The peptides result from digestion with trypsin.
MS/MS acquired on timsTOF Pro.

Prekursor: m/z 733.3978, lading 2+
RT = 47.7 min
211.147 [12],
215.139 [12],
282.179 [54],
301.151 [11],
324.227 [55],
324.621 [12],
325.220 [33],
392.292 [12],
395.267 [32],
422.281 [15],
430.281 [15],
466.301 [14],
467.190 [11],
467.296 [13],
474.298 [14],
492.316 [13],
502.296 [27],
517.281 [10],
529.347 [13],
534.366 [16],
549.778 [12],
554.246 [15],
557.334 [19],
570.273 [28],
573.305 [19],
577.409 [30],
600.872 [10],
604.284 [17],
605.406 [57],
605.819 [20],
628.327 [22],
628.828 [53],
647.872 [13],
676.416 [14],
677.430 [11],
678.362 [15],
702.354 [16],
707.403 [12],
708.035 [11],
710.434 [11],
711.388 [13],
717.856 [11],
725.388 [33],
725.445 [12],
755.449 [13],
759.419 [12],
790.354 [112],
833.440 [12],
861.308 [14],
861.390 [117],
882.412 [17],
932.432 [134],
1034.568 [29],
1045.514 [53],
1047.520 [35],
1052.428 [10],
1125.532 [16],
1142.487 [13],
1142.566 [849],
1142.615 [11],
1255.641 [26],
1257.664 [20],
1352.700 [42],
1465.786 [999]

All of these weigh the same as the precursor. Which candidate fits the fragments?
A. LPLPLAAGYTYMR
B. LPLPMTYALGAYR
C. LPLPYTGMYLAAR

Result: A, LPLPLAAGYTYMR.

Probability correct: 99%
Annotated peaks: b(2) at 211.147, int PLA at 282.179, b(3) at 324.227, int LPLA at 395.267, int PLPLA at 492.316, b(5) at 534.366, y(4) at 570.273, int PLAAGY at 573.305, a(6) at 577.409, b(6) at 605.406, y(11)(2+) at 628.327, y(6) at 790.354, y(7) at 861.390, y(8) at 932.432, y(9) at 1045.514, y(10)-NH3 at 1125.532, y(10) at 1142.566, b(11)-H2O at 1142.615, y(11) at 1255.641, y(12) at 1352.700, precursor at 1465.786